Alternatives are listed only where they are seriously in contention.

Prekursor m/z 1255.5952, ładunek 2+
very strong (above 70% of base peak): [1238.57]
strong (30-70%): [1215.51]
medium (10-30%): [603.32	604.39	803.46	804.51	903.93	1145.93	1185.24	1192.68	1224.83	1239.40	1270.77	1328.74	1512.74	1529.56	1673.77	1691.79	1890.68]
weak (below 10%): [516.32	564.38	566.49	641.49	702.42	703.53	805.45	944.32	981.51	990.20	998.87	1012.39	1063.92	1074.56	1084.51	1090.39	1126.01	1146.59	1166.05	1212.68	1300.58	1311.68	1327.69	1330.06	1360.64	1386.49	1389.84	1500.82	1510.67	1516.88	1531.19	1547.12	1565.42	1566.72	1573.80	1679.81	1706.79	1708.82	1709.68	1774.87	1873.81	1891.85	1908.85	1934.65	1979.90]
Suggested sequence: FGDEMPARYGGGGSGAAAGVVVGSGGGR(me) (35%)
Measured neutral mass: 2509.176 Da
Identified fragments: {"1238.57": "b12", "1215.51": "y15", "1239.40": "b12 M+1", "603.32": "y7", "1691.79": "b19-H2O", "702.42": "y8", "1709.68": "b19", "1510.67": "b16", "1311.68": "y17-H2O"}

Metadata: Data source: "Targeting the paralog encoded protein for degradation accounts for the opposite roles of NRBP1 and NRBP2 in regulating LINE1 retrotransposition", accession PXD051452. Sample source (organism): Homo sapiens. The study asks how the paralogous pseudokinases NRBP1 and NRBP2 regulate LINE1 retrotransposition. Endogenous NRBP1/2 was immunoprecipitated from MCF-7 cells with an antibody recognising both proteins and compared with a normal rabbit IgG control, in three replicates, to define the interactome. Sample details: strain: MCF-7; material: cells; extract: immunoprecipitate, in-gel trypsin digest. Digestion enzyme: trypsin. Fragment masses are of low resolution, good to about 0.5 m/z.